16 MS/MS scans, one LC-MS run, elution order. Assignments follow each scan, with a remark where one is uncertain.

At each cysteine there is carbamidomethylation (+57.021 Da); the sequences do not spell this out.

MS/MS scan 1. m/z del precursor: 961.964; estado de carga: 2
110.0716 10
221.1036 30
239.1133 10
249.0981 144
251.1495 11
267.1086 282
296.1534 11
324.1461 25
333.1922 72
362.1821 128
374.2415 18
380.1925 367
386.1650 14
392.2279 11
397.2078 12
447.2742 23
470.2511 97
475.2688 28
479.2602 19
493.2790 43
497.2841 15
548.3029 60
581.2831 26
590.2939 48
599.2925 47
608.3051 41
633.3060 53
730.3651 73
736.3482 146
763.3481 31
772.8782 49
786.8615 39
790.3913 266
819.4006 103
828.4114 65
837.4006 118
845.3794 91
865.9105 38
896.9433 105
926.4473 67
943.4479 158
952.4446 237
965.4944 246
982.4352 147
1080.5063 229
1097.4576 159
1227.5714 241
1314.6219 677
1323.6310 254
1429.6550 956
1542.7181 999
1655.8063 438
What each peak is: 333.1922 = y2 +WK; 470.2511 = y3 +H; 599.2925 = y4 +E; 736.3482 = y5 +H; 837.4006 = y6 +T; 965.4944 = y7 +K; 1314.6219 = y10 +SFD; 1429.6550 = y11 +D; 1655.8063 = y13 +LI; 828.4114 = y13^2+; 896.9433 = y14^2+ +H; 267.1086 = b2 +EH; 380.1925 = b3 +L; 493.2790 = b4 +I; 608.3051 = b5 +D; 1323.6310 = b11; 581.2831 = y4-H2O; 249.0981 = b2-H2O; 362.1821 = b3-H2O; 475.2688 = b4-H2O; 590.2939 = b5-H2O; 786.8615 = b13-NH3^2+; 239.1133 = a2; 251.1495 = int. HL; 324.1461 = int. HW; 479.2602 = int. HLID; 110.0716 = imm H
Suggested sequence: EHLIDSFDKTHEHWK with an M+1 precursor, probability 0.99
Intensity explained: 59%
Cleavages seen: 11 of 14
Source protein: Alpha-1,4 glucan phosphorylase (PPAR00522_LOCUS10682, A0A7S0V133)

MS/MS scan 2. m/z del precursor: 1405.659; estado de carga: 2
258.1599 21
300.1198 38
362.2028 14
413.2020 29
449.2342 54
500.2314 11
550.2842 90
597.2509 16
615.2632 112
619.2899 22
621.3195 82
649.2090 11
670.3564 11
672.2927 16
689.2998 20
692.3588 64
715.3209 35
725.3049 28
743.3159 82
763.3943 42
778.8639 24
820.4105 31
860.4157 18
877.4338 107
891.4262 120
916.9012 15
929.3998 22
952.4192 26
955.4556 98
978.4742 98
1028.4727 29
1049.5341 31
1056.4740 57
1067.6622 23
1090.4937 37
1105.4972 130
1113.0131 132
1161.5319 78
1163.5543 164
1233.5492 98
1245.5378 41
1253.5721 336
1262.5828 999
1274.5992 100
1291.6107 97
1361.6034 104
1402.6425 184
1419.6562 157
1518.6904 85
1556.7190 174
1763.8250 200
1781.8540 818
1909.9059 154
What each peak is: 362.2028 = y3 +NTK; 449.2342 = y4 +S; 550.2842 = y5 +T; 621.3195 = y6 +A; 692.3588 = y7 +A; 763.3943 = y8 +A; 820.4105 = y9 +G; 877.4338 = y10 +G; 978.4742 = y11 +T; 1049.5341 = y12 +A; 1163.5543 = y14 +GG; 1291.6107 = y15 +Q; 1419.6562 = y16 +Q; 1556.7190 = y17 +H; 778.8639 = y17^2+; 1781.8540 = y19 +PQ; 891.4262 = y19^2+; 1909.9059 = y21 +GA; 955.4556 = y21^2+; 1056.4740 = y23^2+ +SN[Deamidated]; 1113.0131 = y24^2+ +L; 1262.5828 = y27^2+ +PSD; 1028.4727 = b10; 1253.5721 = b12 +PQ; 1518.6904 = b14 +HQ; 860.4157 = y10-NH3; 1274.5992 = y15-NH3; 1402.6425 = y16-NH3; 1763.8250 = y19-H2O; 1161.5319 = y25-H2O^2+; 258.1599 = a2; 300.1198 = int. PSD; 413.2020 = int. PSDL; 500.2314 = int. PSDLS; 615.2632 = int. PSDLSN[Deamidated]; 619.2899 = int. PQHQQ
Suggested sequence: WVPSDLSN[Deamidated]GAPQHQQGGATGGAAATSNTK with an M+1 precursor, probability 0.90
Intensity explained: 87%
Cleavages seen: 19 of 28
Source protein: methylmalonate-semialdehyde dehydrogenase (CoA acylating) (PPAR00522_LOCUS416, A0A7S0UIT6)

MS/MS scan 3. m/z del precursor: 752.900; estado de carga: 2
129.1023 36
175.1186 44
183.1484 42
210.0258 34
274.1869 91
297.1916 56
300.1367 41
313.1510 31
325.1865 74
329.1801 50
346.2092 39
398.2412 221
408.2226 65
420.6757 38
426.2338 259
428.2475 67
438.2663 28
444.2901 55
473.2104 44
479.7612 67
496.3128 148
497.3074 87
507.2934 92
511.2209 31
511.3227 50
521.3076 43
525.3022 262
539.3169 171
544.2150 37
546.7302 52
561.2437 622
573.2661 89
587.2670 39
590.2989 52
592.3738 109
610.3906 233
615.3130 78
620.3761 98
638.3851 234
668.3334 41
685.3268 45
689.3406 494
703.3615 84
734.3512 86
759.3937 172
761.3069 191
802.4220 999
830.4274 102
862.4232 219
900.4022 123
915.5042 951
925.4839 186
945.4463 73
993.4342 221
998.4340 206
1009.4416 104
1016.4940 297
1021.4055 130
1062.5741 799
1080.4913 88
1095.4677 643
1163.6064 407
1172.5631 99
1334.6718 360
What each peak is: 175.1186 = y1 +R; 561.2437 = y4 +PCE; 689.3406 = y5 +K; 802.4220 = y6 +L; 915.5042 = y7 +I; 1062.5741 = y8 +F; 1334.6718 = y11 +GNT; 703.3615 = y12^2+ +A; 590.2989 = b6; 521.3076 = b10^2+; 544.2150 = y4-NH3; 573.2661 = b6-NH3
Suggested sequence: VAGNTFILKPCER, probability 0.99
Intensity explained: 41%
Cleavages seen: 9 of 12
Source protein: methylmalonate-semialdehyde dehydrogenase (CoA acylating) (PPAR00522_LOCUS416, A0A7S0UIT6)
Cleavage: one end was not made by the enzyme

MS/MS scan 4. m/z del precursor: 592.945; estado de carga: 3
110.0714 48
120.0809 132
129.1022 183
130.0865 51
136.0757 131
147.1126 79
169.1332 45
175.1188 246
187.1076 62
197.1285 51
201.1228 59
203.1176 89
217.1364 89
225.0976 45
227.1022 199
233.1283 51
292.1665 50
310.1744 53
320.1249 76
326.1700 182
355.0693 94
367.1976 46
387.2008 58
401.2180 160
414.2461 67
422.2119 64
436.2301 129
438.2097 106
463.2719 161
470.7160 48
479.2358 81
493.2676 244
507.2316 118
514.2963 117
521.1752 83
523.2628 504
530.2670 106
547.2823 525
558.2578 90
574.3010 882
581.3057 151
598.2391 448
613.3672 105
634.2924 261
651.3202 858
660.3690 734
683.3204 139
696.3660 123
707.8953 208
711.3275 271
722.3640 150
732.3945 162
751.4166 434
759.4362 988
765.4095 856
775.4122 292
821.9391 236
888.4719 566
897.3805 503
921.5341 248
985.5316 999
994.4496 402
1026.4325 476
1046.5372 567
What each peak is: 175.1188 = y1 +R; 436.2301 = y4 +GFG; 523.2628 = y5 +S; 651.3202 = y6 +Q; 994.4496 = y9 +DEV; 225.0976 = b2 +SH; 438.2097 = b5 +GGV; 598.2391 = b6 +C; 711.3275 = b7 +I; 897.3805 = b9 +AD; 1026.4325 = b10 +E; 634.2924 = y6-NH3; 110.0714 = imm H; 120.0809 = imm F
Suggested sequence: SHGGVCIADEVQSGFGR with an M+1 precursor, probability 0.99
Intensity explained: 28%
Cleavages seen: 11 of 16
Source protein: alanine--glyoxylate transaminase (PPAR00522_LOCUS1569, A0A6U0TKB8)

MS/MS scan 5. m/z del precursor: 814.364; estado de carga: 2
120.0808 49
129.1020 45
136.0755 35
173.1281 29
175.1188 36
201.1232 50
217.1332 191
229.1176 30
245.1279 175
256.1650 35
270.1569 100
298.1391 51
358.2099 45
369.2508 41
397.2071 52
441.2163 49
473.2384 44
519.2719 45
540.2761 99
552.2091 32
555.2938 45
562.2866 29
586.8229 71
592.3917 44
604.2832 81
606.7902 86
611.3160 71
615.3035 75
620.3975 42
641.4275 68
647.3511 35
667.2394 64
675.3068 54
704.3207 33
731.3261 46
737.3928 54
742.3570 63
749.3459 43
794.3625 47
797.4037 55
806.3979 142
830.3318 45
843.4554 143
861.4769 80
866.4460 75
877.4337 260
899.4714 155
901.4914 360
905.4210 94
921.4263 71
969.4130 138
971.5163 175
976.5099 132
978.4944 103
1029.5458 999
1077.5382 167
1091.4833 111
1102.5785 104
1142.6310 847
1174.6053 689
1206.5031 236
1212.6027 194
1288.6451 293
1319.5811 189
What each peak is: 441.2163 = y3 +M[Oxidation]FK; 604.2832 = y4 +Y; 675.3068 = y5 +A; 969.4130 = y7 +YM; 245.1279 = b2 +PF; 358.2099 = b3 +I; 473.2384 = b4 +D; 129.1020 = y1-H2O; 611.3160 = y5-CH4SO; 742.3570 = y6-CH4SO; 905.4210 = y7-CH4SO; 1091.4833 = y9-CH4SO; 1206.5031 = y10-CH4SO; 217.1332 = a2; 120.0808 = imm F; 136.0755 = imm Y
Suggested sequence: PFIDGEYMAYM[Oxidation]FK, probability 0.85
Intensity explained: 18%
Cleavages seen: 7 of 12
Cleavage: one end was not made by the enzyme

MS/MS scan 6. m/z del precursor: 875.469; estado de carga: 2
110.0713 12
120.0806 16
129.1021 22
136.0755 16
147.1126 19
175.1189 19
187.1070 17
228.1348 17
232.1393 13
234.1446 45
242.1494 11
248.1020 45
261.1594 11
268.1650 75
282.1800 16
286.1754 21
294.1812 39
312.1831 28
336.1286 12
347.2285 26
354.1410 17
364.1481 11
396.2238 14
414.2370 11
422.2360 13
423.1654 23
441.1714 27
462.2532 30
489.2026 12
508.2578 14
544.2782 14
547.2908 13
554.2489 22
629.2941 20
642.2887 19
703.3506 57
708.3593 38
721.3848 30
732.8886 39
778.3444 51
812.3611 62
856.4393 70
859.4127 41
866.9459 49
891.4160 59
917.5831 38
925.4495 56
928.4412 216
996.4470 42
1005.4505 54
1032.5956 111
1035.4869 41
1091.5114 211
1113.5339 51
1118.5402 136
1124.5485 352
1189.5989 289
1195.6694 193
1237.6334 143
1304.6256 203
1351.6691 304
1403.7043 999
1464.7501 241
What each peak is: 147.1126 = y1 +K; 234.1446 = y2 +S; 347.2285 = y3 +L; 462.2532 = y4 +D; 812.3611 = y7 +ND[Cation:Na]V; 925.4495 = y8 +I; 1124.5485 = y10 +AQ; 1237.6334 = y11 +I; 1351.6691 = y12 +N; 1464.7501 = y13 +L; 732.8886 = y13^2+; 187.1070 = b2 +VS; 286.1754 = b3 +V; 1189.5989 = b11; 1403.7043 = b13 +VD; 129.1021 = y1-H2O; 1035.4869 = y9-H2O; 268.1650 = b3-H2O; 866.9459 = prec-NH3^2+; 228.1348 = int. LN; 242.1494 = int. QI
Suggested sequence: VSVLNIAQINDVDLSK and a sodium ion in place of a proton (+21.982 Da), position not fixed by the fragments, probability 0.90
Source protein: Phosphoglucomutase (A6XGS3)

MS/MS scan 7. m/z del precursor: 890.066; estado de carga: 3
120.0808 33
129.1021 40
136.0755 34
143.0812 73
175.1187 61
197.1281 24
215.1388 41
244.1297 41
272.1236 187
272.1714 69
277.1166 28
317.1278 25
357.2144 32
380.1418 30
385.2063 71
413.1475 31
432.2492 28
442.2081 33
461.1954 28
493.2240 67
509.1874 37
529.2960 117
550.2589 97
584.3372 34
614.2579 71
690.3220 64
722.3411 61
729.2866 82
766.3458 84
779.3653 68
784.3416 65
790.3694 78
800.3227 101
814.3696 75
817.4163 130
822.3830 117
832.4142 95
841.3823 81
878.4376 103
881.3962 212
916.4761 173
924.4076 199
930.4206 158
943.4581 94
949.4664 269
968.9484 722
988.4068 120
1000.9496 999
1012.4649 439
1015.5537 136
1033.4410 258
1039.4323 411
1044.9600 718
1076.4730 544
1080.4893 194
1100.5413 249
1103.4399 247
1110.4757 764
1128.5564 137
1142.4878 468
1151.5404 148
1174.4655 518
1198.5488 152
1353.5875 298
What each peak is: 175.1187 = y1 +R; 614.2579 = y4 +M[Oxidation]YE; 729.2866 = y5 +D; 800.3227 = y6 +A; 988.4068 = y8 +ST; 1103.4399 = y9 +D; 1174.4655 = y10 +A; 822.3830 = y14^2+; 930.4206 = y16^2+ +TD; 1076.4730 = y18^2+ +EY; 143.0812 = b2 +AA; 272.1236 = b3 +E; 385.2063 = b4 +I; 550.2589 = y4-CH4SO; 924.4076 = y8-CH4SO; 1039.4323 = y9-CH4SO; 1110.4757 = y10-CH4SO; 1353.5875 = y12-CH4SO; 244.1297 = a3; 357.2144 = a4; 380.1418 = int. YTD; 509.1874 = int. EYTD; 136.0755 = imm Y
Suggested sequence: AAEIMEYTDLLDKADSTADM[Oxidation]YER with an M+1 precursor, probability 0.99
Intensity explained: 38%
Cleavages seen: 13 of 22
Source protein: Oxysterol-binding protein (PPAR00522_LOCUS22186, A0A7S0VRR3)

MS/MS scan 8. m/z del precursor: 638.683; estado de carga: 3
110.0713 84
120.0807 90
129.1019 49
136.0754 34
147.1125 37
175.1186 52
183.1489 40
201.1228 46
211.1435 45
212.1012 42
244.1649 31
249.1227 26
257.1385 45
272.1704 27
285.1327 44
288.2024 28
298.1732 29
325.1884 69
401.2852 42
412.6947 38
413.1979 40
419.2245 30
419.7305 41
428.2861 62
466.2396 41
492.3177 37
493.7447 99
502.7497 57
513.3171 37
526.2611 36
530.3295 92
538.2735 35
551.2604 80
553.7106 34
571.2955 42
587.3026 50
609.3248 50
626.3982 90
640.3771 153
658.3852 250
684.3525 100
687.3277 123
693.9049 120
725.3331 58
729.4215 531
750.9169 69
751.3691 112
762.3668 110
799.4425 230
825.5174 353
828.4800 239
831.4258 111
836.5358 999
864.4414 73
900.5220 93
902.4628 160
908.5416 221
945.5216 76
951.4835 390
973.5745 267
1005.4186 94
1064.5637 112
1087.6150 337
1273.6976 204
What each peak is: 175.1186 = y1 +R; 272.1704 = y2 +P; 513.3171 = y4 +LQ; 626.3982 = y5 +L; 836.5358 = y7 +PI; 1273.6976 = y10 +WNH; 693.9049 = y11^2+ +L; 750.9169 = y12^2+ +N; 799.4425 = y13^2+ +P; 413.1979 = b4; 325.1884 = int. LPN; 762.3668 = int. PNLWNH; 110.0713 = imm H
Suggested sequence: SDLPNLWNHPILLQPR with an M+1 precursor, probability 0.98
Intensity explained: 29%
Cleavages seen: 9 of 15
Source protein: TBCC domain-containing protein 1 (PPAR00522_LOCUS14592, A0A7S0V4B7)

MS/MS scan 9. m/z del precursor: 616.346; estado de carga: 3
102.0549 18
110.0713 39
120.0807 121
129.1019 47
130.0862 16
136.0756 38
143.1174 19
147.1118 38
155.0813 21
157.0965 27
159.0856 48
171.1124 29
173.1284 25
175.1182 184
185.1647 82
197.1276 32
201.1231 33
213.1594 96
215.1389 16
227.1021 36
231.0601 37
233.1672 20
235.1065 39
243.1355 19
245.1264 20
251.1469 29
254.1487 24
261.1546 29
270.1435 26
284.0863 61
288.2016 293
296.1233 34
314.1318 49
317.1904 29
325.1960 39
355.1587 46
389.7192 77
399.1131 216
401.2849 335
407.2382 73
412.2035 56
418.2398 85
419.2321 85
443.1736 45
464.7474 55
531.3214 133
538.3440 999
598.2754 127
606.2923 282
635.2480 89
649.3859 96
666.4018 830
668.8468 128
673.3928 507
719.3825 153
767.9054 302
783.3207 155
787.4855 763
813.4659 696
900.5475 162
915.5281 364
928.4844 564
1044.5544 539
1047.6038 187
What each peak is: 175.1182 = y1 +R; 317.1904 = y3 +AA; 418.2398 = y4 +T; 531.3214 = y5 +L; 787.4855 = y7 +QK; 900.5475 = y8 +I; 668.8468 = y11^2+ +CEF; 719.3825 = y12^2+ +T; 767.9054 = y13^2+ +P; 213.1594 = b2 +VL; 185.1647 = a2; 635.2480 = int. PTCEF; 102.0549 = imm E; 120.0807 = imm F
Suggested sequence: VLVPTCEFIQKLTAAR with an M+1 precursor, probability 0.99
Intensity explained: 24%
Cleavages seen: 10 of 15
Source protein: isocitrate lyase (PPAR00522_LOCUS6380, A0A7S0UV70)

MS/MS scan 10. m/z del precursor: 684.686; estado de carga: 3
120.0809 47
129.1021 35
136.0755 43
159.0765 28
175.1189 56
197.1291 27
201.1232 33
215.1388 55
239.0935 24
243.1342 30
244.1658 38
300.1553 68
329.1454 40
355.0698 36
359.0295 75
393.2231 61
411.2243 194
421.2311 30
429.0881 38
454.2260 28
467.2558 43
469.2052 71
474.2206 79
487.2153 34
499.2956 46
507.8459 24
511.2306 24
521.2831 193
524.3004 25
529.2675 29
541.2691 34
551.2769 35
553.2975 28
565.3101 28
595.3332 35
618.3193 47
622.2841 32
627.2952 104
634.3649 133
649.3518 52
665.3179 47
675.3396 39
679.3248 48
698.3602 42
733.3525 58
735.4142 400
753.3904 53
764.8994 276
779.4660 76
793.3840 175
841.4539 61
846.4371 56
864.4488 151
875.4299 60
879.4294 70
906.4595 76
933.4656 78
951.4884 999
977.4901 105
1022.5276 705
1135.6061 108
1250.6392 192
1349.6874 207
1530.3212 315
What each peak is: 175.1189 = y1 +R; 393.2231 = y3 +FA; 521.2831 = y4 +Q; 634.3649 = y5 +I; 735.4142 = y6 +T; 864.4488 = y7 +E; 951.4884 = y8 +S; 1022.5276 = y9 +A; 1135.6061 = y10 +I; 1250.6392 = y11 +D; 1349.6874 = y12 +V; 159.0765 = b2 +SA; 846.4371 = y7-H2O; 933.4656 = y8-H2O; 764.8994 = y14-NH3^2+; 329.1454 = b4-H2O; 487.2153 = b6-H2O; 197.1291 = int. PV; 215.1388 = int. TI; 300.1553 = int. DIA; 411.2243 = int. PVVD; 120.0809 = imm F
Suggested sequence: SASTSAPVVDIASETIQFAR with an M+2 precursor, probability 0.99
Intensity explained: 63%
Cleavages seen: 12 of 19
Source protein: Aldehyde dehydrogenase domain-containing protein (PPAR00522_LOCUS17301, A0A7S0VE95)

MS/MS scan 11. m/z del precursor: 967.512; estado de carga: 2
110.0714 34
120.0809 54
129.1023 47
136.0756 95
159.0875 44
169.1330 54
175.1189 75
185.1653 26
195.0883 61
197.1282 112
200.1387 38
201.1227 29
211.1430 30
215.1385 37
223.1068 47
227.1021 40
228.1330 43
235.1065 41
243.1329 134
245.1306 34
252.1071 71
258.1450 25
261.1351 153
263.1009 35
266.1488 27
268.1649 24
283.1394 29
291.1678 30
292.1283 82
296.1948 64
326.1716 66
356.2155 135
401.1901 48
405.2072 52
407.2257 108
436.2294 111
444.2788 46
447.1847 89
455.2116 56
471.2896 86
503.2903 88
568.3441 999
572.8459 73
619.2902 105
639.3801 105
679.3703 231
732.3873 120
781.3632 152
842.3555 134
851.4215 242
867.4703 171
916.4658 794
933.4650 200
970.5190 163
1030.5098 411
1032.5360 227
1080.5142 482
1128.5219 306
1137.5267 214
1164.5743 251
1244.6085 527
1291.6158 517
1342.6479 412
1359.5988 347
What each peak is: 471.2896 = y4; 568.3441 = y5 +P; 639.3801 = y6 +A; 867.4703 = y8 +PM; 243.1329 = b2 +LE; 356.2155 = b3 +L; 503.2903 = b4 +F; 129.1023 = y1-H2O; 1128.5219 = y10-NH3; 215.1385 = a2; 266.1488 = int. APP; 447.1847 = int. ADYP; 120.0809 = imm F; 136.0756 = imm Y
Suggested sequence: LELFLTADYPMAPPQVK with an M+1 precursor, probability 0.75

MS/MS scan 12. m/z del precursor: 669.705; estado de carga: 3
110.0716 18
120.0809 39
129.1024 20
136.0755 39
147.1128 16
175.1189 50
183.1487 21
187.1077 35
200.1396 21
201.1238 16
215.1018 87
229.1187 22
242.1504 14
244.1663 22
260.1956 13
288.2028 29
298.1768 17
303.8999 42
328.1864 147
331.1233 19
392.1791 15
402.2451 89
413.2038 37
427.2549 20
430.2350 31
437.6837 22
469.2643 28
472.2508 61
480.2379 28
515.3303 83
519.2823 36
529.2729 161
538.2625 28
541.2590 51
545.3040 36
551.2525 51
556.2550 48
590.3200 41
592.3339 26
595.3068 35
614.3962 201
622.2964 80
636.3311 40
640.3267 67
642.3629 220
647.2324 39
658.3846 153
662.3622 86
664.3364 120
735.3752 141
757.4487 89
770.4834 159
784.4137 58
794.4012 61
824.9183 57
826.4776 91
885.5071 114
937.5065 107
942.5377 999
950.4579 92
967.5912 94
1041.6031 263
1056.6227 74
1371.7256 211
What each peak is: 175.1189 = y1 +R; 288.2028 = y2 +L; 545.3040 = y4 +QE; 658.3846 = y5 +L; 757.4487 = y6 +V; 885.5071 = y7 +Q; 942.5377 = y8 +G; 592.3339 = y10^2+ +QL; 551.2525 = b5; 664.3364 = b6 +I; 735.3752 = b7 +A; 950.4579 = b9 +SQ; 662.3622 = y12-H2O^2+; 110.0716 = imm H
Suggested sequence: VAHENIASQLGQVLQELR with an M+2 precursor, probability 0.99
Intensity explained: 38%
Cleavages seen: 12 of 17
Source protein: Phospholipid-transporting ATPase (PPAR00522_LOCUS22669, A0A7S0VNA4)

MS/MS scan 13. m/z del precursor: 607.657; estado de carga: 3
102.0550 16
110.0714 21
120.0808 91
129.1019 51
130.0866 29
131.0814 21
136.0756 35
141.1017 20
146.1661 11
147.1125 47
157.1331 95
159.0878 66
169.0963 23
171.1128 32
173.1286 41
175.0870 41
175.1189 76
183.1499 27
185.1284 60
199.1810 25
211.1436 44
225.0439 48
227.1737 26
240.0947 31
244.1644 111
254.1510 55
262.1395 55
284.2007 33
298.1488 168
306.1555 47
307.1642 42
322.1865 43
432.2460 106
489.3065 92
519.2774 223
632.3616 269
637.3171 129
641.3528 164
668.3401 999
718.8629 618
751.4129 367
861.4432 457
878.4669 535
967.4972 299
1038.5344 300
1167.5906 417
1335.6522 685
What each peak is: 147.1125 = y1 +K; 262.1395 = y2 +D; 432.2460 = y4 +GL; 519.2774 = y5 +S; 632.3616 = y6 +I; 967.4972 = y9 +E[Cation:Na]AI; 1038.5344 = y10 +A; 1167.5906 = y11 +E; 668.3401 = y13^2+ +PA; 718.8629 = y14^2+ +T; 129.1019 = y1-H2O; 130.0866 = y1-NH3; 254.1510 = b3-H2O; 131.0814 = a2; 244.1644 = a3; 141.1017 = int. PA-CO; 157.1331 = int. AI-CO; 169.0963 = int. PA; 171.1128 = int. GL; 185.1284 = int. AI; 199.1810 = int. IL-CO; 227.1737 = int. IL; 102.0550 = imm E
Suggested sequence: ASILTPAEAEAIISGLDK plus a sodium ion in place of a proton (+21.982 Da), site not determined, probability 0.90
Source protein: argininosuccinate lyase (PPAR00522_LOCUS21119, A0A7S0VKC7)

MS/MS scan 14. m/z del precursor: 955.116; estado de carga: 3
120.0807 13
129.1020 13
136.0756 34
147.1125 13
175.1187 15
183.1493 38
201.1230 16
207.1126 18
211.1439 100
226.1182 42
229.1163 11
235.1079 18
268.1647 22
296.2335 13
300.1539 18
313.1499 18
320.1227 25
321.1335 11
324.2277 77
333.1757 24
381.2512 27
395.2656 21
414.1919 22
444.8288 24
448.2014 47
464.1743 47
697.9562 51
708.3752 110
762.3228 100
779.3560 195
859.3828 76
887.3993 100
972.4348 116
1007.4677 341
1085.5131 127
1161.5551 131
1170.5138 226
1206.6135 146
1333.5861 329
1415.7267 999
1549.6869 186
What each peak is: 147.1125 = y1 +K; 333.1757 = y3 +GE; 448.2014 = y4 +D; 779.3560 = y6 +W[Dioxidation]L; 1007.4677 = y8 +DI; 1170.5138 = y9 +Y; 1333.5861 = y10 +Y; 887.3993 = y15^2+; 235.1079 = b2 +YA; 464.1743 = b4 +ND; 129.1020 = y1-H2O; 762.3228 = y6-NH3; 859.3828 = b8-NH3; 207.1126 = a2; 300.1539 = int. DIA; 313.1499 = int. PQS; 136.0756 = imm Y
Suggested sequence: YANDIADLLTPQSGAYYDIW[Dioxidation]LDGEK, probability 0.40

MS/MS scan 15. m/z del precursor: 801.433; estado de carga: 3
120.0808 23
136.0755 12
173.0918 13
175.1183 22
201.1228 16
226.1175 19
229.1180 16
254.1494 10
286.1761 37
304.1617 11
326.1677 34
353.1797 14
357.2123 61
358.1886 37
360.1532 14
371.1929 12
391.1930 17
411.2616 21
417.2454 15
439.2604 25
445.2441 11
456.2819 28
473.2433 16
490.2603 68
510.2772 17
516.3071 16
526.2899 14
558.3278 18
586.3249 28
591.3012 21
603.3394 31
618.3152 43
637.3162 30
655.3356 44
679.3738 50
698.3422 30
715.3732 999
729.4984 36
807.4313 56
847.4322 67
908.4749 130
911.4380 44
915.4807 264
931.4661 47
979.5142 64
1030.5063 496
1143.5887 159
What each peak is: 175.1183 = y1 +R; 304.1617 = y2 +E; 391.1930 = y3 +S; 490.2603 = y4 +V; 618.3152 = y5 +Q; 715.3732 = y6 +P; 358.1886 = y6^2+; 915.4807 = y8 +SI; 1030.5063 = y9 +D; 1143.5887 = y10 +I; 173.0918 = b2 +TA; 286.1761 = b3 +L; 357.2123 = b4 +A; 456.2819 = b5 +V; 603.3394 = b6 +F; 473.2433 = y4-NH3; 698.3422 = y6-NH3; 201.1228 = int. LS; 226.1175 = int. PQ; 229.1180 = int. DL; 326.1677 = int. PDL; 360.1532 = int. FPD; 120.0808 = imm F
Suggested sequence: TALAVFPDLLSEIDSIPQVSER with an M+2 precursor, probability 0.99
Intensity explained: 75%
Cleavages seen: 14 of 21
Source protein: Damage-control phosphatase ARMT1-like metal-binding domain-containing protein (PPAR00522_LOCUS3941, A0A7S0UNI5)

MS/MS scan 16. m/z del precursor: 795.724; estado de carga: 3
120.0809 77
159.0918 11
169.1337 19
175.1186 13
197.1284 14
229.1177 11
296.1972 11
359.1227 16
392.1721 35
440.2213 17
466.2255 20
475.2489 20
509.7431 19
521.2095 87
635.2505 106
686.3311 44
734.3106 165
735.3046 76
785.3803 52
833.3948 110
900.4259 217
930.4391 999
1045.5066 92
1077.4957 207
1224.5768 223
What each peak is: 175.1186 = y1 +R; 392.1721 = y3 +GC; 521.2095 = y4 +E; 635.2505 = y5 +N; 734.3106 = y6 +V; 833.3948 = y7 +V; 930.4391 = y8 +P; 1077.4957 = y9 +F; 1224.5768 = y10 +F; 686.3311 = b6; 900.4259 = b8 +VD; 197.1284 = b2-H2O; 229.1177 = int. DI; 296.1972 = int. PVV; 475.2489 = int. IVDF; 120.0809 = imm F
Suggested sequence: LTDQDIVDFIFFPVVNEGCR with an M+1 precursor, probability 0.99
Intensity explained: 88%
Cleavages seen: 11 of 19
Source protein: 3-hydroxyacyl-CoA dehydrogenase (PPAR00522_LOCUS4198, A0A7S0UTE4)

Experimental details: Sample: Polytomella sp. SAG 198.80. The study asks which metabolic pathways let the non-photosynthetic green alga Polytomella sp. assimilate butyrate, a volatile fatty acid found in dark fermentation effluents. Cells were grown on acetate or butyrate at 1 gC/L, sampled in exponential phase and compared by label-free quantitative proteomics, with three biological replicates per carbon source. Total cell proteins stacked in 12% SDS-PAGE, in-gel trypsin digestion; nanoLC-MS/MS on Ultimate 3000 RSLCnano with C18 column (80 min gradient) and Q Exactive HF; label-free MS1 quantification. Experimental condition: strain: SAG 198.80; material: cells; medium: HBP medium with butyrate (1 gC/L); time: exponential growth phase. Digestion of the proteins employed trypsin. Instrument = Q Exactive HF.